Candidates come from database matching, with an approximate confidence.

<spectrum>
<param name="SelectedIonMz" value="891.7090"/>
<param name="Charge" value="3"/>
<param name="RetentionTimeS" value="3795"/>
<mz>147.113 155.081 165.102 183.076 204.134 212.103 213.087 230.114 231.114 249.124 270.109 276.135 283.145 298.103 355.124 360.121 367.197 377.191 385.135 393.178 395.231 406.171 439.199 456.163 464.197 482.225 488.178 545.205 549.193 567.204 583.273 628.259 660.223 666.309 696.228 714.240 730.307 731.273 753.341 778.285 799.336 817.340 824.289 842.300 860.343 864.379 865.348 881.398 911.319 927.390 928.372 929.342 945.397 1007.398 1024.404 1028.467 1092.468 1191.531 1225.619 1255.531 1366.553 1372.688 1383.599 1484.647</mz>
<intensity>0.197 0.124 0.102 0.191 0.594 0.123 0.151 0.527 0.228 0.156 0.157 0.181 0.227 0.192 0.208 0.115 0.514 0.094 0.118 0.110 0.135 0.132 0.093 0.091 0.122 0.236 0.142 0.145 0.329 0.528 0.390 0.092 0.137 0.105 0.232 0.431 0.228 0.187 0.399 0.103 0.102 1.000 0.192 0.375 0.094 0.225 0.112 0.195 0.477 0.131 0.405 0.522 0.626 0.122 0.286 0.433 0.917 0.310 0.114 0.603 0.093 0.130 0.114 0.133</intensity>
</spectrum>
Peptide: (pyro)-QADGPDM(ox)QSLFTQYFQSM(ox)TDYGK
Match confidence: 99%
Theoretical neutral mass: 2672.1047 Da | Intensity explained: 84% | Bonds covered: 18 of 22 | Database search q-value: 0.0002 | Species: Mus musculus | Observed mass: 2672.105 Da | Order taken from the database: Q1-A2, P5-D6, S9-F11
Fragment matches: 817.340 = y7, 1092.468 = y9, 945.397 = y8, 1255.531 = y10, 204.134 = y2, 567.204 = b6, 230.114 = int(TQ), 367.197 = y3, 911.319 = b9-H2O, 1028.467 = y9-CH4SO, 714.240 = b7, 928.372 = y8-NH3, 753.341 = y7-CH4SO, 583.273 = y5, 842.300 = b8, 549.193 = b6-H2O, 1191.531 = y10-CH4SO, 1024.404 = b10-H2O, 482.225 = y4, 696.228 = b7-H2O, 730.307 = y6, 231.114 = int(FT-H2O), 864.379 = y14-NH3++, 355.124 = b4, 147.113 = y1, 881.398 = y8-CH4SO, 298.103 = b3, 824.289 = b8-H2O, 183.076 = b2, 276.135 = int(FQ), 270.109 = a3, 249.124 = int(FT), 213.087 = int(PD), 488.178 = int(PDM(ox)Q), 1484.647 = y12, 927.390 = y8-H2O, 155.081 = a2, 212.103 = int(TQ-H2O), 464.197 = y8-H2O++, 385.135 = int(DGPD), 360.121 = int(PDM(ox)), 1383.599 = y11, 393.178 = int(TQY), 666.309 = y6-CH4SO, 799.336 = y7-H2O, 439.199 = int(QYF), 1366.553 = y11-NH3

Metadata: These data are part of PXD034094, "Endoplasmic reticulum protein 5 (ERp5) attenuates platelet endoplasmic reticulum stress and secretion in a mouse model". Material from Mus musculus was analysed. The sample: genotype: wild type; material: platelet releasate; treatment: thrombin 0.5 U/ml; time: 5 min; sex: male. Proteins were proteolysed with trypsin. The fragmentation method was HCD, and the measurements were made on Q Exactive HF.